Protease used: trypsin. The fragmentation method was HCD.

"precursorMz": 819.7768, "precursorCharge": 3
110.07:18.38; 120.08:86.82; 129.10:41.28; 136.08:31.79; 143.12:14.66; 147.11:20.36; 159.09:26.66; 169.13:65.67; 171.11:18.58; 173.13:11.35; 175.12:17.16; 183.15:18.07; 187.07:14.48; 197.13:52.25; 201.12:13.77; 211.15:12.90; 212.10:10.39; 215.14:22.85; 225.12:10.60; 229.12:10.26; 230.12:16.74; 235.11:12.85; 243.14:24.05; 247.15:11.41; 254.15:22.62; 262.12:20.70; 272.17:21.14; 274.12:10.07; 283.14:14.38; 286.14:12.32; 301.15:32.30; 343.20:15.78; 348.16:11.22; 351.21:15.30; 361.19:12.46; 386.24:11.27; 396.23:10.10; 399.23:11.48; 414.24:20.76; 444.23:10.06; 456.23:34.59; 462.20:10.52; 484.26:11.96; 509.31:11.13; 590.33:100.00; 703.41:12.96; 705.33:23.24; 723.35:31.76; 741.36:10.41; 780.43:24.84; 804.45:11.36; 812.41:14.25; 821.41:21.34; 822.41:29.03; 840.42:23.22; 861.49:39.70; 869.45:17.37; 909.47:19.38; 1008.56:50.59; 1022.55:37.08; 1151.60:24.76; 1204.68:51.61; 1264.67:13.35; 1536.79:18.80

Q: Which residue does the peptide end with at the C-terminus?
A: Lysine, K.

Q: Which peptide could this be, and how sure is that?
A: LSAAAPPFNPSTVPVFGTIPAAGFK (secure)

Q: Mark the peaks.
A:
- y1, 147.11
- y3, 351.21
- y5++, 247.15
- y6, 590.33
- y7, 703.41
- y9, 861.49
- y10, 1008.56
- y12, 1204.68
- y20++, 1022.55
- b2, 201.12
- b4, 343.20
- b5, 414.24
- b9, 869.45
- y1-H2O, 129.10
- b3-H2O, 254.15
- b5-H2O, 396.23
- a2, 173.13
- a5, 386.24
- SAA-H2O internal, 212.10
- SAA internal, 230.12
- PST internal, 286.14
- SAAA internal, 301.15
- PAAGF internal, 444.23
- PPFN internal, 456.23
- imm(F), 120.08
Likely also present: LGIDWSFVGSQLELEGVDSFKK (3+), giving b2 171.11, b4 399.23, y4 509.31, y7 780.43, y8 909.47, y10 1151.60, y14 1536.79